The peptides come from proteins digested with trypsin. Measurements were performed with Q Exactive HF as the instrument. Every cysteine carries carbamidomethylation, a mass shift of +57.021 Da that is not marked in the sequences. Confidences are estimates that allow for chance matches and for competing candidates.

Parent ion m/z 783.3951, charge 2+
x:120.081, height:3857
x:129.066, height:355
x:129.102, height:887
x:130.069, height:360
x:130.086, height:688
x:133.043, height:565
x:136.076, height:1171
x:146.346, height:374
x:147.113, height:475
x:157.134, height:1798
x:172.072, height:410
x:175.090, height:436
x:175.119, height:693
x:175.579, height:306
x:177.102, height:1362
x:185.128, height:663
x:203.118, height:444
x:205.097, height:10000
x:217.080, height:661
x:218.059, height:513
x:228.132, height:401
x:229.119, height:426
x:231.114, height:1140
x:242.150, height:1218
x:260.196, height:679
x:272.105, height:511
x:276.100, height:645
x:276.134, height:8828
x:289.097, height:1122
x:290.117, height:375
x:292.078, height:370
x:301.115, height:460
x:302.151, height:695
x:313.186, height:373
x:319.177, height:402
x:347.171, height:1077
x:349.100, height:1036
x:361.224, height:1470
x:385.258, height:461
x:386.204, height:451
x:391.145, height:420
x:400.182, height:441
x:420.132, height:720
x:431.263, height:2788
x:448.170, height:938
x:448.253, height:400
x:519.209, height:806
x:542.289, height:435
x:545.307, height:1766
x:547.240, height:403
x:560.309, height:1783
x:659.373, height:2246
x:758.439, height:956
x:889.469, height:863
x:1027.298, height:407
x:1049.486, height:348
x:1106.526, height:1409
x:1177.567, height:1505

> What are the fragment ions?
m/z 147.113: y1
m/z 260.196: y2
m/z 431.263: y4
m/z 560.309: y5
m/z 659.373: y6
m/z 758.439: y7
m/z 889.469: y8
m/z 1106.526: y10
m/z 1177.567: y11
m/z 205.097: b2
m/z 276.134: b3
m/z 129.102: y1-H2O
m/z 130.086: y1-NH3
m/z 542.289: y5-H2O
m/z 177.102: a2
m/z 129.066: internal-GA
m/z 157.134: internal-AI-CO
m/z 172.072: internal-GN
m/z 185.128: internal-AI
m/z 218.059: internal-GC
m/z 228.132: internal-NI
m/z 229.119: internal-VE
m/z 231.114: internal-MV
m/z 242.150: internal-GAI
m/z 289.097: internal-AGC
m/z 292.078: internal-CM
m/z 301.115: internal-EGN
m/z 313.186: internal-GAIA
m/z 349.100: internal-GCM
m/z 391.145: internal-CMV
m/z 400.182: internal-VEGN
m/z 448.170: internal-GCMV
m/z 120.081: immonium F
m/z 133.043: immonium C(cam)

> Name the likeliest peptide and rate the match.
1. FGAIAGCMVVEGNIK (99%)

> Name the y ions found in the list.
y1, y2, y4, y5, y6, y7, y8, y10 and y11.

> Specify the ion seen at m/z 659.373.
That's y6 at m/z 659.373, in other words the last 6 residues (VEGNIK), charge 1+.

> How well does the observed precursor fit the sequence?
The computed m/z is 783.3944; the error is therefore +0.9 ppm.

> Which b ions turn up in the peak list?
b2 and b3.